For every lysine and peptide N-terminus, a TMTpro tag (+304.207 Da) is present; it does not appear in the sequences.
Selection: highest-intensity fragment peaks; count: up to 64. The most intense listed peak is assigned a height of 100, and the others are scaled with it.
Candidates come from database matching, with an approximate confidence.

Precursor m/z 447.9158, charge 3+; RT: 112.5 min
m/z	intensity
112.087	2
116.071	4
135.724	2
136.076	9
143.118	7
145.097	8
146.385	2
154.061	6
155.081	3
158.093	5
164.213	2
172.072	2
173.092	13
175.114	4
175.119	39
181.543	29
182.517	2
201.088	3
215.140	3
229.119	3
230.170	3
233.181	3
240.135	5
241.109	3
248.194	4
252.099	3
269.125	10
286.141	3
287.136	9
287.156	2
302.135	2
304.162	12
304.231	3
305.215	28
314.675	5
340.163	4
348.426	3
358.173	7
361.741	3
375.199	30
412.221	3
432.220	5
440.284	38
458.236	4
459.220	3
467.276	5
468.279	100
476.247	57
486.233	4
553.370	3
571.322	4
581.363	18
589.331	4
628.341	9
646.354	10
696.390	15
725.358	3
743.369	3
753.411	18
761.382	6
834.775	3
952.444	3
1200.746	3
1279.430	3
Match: YLDGLTAER [99%]
Modifications: only the fixed ones
Monoisotopic mass: 1340.7261 Da
Explained intensity: 78%
Source protein: Keratin, type II cytoskeletal 2 epidermal (KRT2, P35908)
Location: 239-247
Organism: Homo sapiens
Neutral mass: 1340.726 Da
Residues whose order the peaks leave open: none
Fragment annotation:
mz,ion
468.279,b1
476.247,y4
175.119,y1
440.284,a1
375.199,y3
305.215,tag ion
581.363,b2
753.411,b4
696.390,b3
173.092,int TA
304.162,y2
646.354,y6
287.136,y2-NH3
628.341,y6-H2O
136.076,Y immonium
145.097,int TA-CO
358.173,y3-NH3
761.382,y7
158.093,y1-NH3
314.675,y6-H2O^2
458.236,y4-H2O
589.331,y5
571.322,y5-H2O
553.370,a2
459.220,y4-NH3
743.369,y7-H2O
201.088,int AE
229.119,int LD
286.141,int LDG
155.081,int TA-H2O
215.140,int LT
112.087,R-NH3 immonium
302.135,int TAE

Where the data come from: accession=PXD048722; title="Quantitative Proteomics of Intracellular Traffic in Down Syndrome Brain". Species: Mus musculus. The sample: strain: Ts65Dn x B6C3F1 offspring; material: cerebral cortex synaptic fraction; extract: Triton-insoluble synaptic fraction. The digest was prepared with trypsin. The measurements were made on Orbitrap Fusion.